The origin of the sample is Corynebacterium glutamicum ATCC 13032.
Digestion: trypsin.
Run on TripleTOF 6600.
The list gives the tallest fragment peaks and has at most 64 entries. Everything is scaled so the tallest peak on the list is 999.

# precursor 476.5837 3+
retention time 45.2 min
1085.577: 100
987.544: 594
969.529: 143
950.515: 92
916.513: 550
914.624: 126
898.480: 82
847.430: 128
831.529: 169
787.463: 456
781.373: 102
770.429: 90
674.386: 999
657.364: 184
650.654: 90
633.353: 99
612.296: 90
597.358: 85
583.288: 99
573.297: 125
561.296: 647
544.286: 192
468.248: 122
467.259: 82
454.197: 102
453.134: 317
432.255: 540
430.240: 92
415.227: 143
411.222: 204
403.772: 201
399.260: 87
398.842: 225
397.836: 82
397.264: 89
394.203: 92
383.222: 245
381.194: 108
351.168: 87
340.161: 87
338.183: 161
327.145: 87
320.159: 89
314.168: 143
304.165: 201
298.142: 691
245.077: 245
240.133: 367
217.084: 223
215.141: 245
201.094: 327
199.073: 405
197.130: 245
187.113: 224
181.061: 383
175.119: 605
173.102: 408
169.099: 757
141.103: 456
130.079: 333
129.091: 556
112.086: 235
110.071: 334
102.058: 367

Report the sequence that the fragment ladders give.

Precursor m/z 476.5837 at 3+ works out to 1426.729 Da neutral mass.

Starting from water plus a proton (19.018), the y series reads from the C-terminus:
y1 175.119: +156.101 = R
y2 304.165: +129.046 = E
y3 432.255: +128.090 = K
y4 561.296: +129.041 = E
y5 674.386: +113.090 = L/I
y6 787.463: +113.077 = L/I
y7 916.513: +129.050 = E
y8 987.544: +71.031 = A
Interval from the last y ion to the full peptide (MH+): 440.19 = an unassigned stretch

So far the sequence reads [440.19]AELLEKER, with masses in place of the unread parts. L stands for leucine or isoleucine, which have the same mass.

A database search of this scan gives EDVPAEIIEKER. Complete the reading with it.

The gap of 440.19 is EDVP, calculated 440.191.
Peptide mass: 1426.730 Da (calculated).

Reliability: secure, 99%
Peak annotations: Imm-R-NH3 at 112.09, y1 at 175.12, a2 at 217.08, b2 at 245.08, internal PAE at 298.14, y2 at 304.17, internal PAEI at 411.22, y3-NH3 at 415.23, y3 at 432.26, y4 at 561.30, y5-NH3 at 657.36, y5 at 674.39, y6-NH3 at 770.43, y6 at 787.46, y7 at 916.51, y8-H2O at 969.53, y8 at 987.54